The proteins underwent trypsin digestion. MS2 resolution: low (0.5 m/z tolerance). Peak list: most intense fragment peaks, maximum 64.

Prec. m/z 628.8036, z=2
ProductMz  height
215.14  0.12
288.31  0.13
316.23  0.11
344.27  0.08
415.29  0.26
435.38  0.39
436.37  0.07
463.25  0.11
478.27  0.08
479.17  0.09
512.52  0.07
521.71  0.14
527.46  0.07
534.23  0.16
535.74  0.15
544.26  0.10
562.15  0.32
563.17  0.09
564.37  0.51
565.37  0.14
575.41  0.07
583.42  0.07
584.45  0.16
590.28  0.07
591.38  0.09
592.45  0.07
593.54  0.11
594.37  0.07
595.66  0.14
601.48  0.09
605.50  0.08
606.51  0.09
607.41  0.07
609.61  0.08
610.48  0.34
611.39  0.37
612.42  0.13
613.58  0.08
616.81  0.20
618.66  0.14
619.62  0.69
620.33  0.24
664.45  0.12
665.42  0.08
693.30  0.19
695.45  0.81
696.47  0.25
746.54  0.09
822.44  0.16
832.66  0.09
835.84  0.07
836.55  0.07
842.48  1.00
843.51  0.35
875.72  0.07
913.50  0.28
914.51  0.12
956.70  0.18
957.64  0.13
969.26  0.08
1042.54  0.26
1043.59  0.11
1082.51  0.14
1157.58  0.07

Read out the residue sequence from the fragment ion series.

Since the precursor at m/z 628.8036 has charge 2+, its neutral mass is 1255.593 Da.

Beginning at water plus a proton (19.018), read the y ions from the C-terminus:
y2 288.31: +269.29 = perhaps L/I + R (order unknown)
y3 435.38: +147.07 = F
y4 564.37: +128.99 = E
y5 695.45: +131.08 = M
y6 842.48: +147.03 = F
y7 913.50: +71.02 = A
y8 1042.54: +129.04 = E
y9 1157.58: +115.04 = D
Last y ion to whole peptide (MH+): 99.02 = V

b series, N-terminal residue first, counted from a proton (1.007):
b2 215.14: +214.13 = perhaps D + V, or L/I + T (order unknown)
b3 344.27: +129.13 = E
b4 415.29: +71.02 = A
b6 693.30: +278.01 = perhaps D + Y, or F + M, or M + M(+15.99) (order unknown)
b7 822.44: +129.14 = E
b9 1082.51: +260.07 = perhaps E + M, or F + L/I, or L/I + M(+15.99), or P + Y (order unknown)
From the last b ion to the whole peptide (MH+, less water): 156.08 = R

The complement of y 288.31 lies 113.21 from b 1082.51: L/I

Matched peptide: VDEAFMEFLR. Calculated mass: 1255.591 Da. Note that the steps do not separate L from I.

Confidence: 0.99
Interpreted peaks: 288.31 y2, 435.38 y3, 564.37 y4, 695.45 y5, 842.48 y6, 913.50 y7, 1042.54 y8, 521.71 y8(2+), 1157.58 y9, 215.14 b2, 344.27 b3, 415.29 b4, 693.30 b6, 822.44 b7, 1082.51 b9, 544.26 b5-H2O, 316.23 a3, 619.62 parent-H2O(2+), 436.37 y3 13C, 565.37 y4 13C, 696.47 y5 13C, 843.51 y6 13C, 914.51 y7 13C, 1043.59 y8 13C